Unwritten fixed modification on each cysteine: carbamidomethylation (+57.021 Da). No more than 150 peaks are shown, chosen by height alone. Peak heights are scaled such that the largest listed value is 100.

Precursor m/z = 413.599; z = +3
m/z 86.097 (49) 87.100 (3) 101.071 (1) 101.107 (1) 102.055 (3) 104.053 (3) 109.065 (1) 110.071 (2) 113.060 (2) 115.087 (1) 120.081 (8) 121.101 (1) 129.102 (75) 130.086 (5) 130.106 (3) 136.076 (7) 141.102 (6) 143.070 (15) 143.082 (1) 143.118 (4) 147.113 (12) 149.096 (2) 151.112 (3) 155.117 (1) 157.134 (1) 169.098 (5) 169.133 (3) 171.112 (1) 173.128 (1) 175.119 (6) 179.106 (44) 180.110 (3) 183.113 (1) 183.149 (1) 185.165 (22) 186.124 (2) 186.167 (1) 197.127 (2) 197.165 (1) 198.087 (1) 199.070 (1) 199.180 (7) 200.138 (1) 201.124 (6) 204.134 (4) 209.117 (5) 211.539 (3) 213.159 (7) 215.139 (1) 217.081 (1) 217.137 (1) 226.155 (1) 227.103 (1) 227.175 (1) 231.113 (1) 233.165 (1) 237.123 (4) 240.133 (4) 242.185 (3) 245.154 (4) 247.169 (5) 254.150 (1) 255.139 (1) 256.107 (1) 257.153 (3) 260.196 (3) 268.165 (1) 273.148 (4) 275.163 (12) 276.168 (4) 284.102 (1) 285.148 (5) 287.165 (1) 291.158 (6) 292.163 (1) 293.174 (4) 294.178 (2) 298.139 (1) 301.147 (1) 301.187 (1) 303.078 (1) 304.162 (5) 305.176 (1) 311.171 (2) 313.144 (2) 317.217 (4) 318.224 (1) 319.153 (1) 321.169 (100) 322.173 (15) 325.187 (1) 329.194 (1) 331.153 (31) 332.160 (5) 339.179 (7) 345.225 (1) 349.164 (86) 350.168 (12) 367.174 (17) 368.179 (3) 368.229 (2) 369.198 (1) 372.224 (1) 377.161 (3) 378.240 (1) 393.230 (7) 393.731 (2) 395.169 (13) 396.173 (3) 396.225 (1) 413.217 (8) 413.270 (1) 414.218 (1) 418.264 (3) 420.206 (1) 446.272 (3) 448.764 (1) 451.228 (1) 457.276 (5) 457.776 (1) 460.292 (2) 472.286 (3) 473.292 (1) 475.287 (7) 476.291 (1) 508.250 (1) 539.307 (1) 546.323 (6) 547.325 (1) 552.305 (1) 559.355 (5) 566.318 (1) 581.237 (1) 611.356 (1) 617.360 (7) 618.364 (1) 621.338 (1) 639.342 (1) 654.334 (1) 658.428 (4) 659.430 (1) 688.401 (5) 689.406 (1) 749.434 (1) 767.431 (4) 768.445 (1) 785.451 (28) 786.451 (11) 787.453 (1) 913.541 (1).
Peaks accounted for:
147.113  y1 +K
260.196  y2 +L
317.217  y3 +G
418.264  y4 +T
475.287  y5 +G
546.323  y6 +A
617.360  y7 +A
688.401  y8 +A
785.451  y9 +P
393.230  y9(2+)
913.541  y10 +K
457.276  y10(2+)
213.159  b2 +VL
129.102  y1-H2O
130.086  y1-NH3
242.185  y2-H2O
201.124  y4-NH3(2+)
767.431  y9-H2O
448.764  y10-NH3(2+)
185.165  a2
240.133  internal-PAA
301.147  internal-AAGT
311.171  internal-PAAA
368.229  internal-KPAA
86.097  L/I immonium
101.107  K immonium
87.100  L/I immonium isotope
130.106  y1-H2O isotope
186.167  a2 isotope
318.224  y3 isotope
393.731  y9(2+) isotope
457.776  y10(2+) isotope
476.291  y5 isotope
547.325  y6 isotope
618.364  y7 isotope
689.406  y8 isotope
768.445  y9-H2O isotope
786.451  y9 isotope
787.453  y9 2nd isotope
Likeliest peptide: VLIKPAAAGTGLK
Conf.: favoured
Competing matches: VLLKPAAAGTGLK (outside chance)
Mass alone cannot separate the I and L versions.
Neutral mass: 1237.775 Da

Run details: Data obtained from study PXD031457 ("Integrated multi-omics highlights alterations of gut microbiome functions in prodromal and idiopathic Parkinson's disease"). Fecal proteins reduced (DTT), alkylated (iodoacetamide), SP3 bead clean-up, trypsin digestion, two peptide elution fractions; nanoLC on Acclaim PepMap C18 coupled via TriVersa NanoMate to Q Exactive HF, full MS 350-1550 m/z at 120,000 resolution, label-free. Sample details: organism: human gut metagenome; material: feces. enzyme=trypsin. Acquired on Q Exactive HF.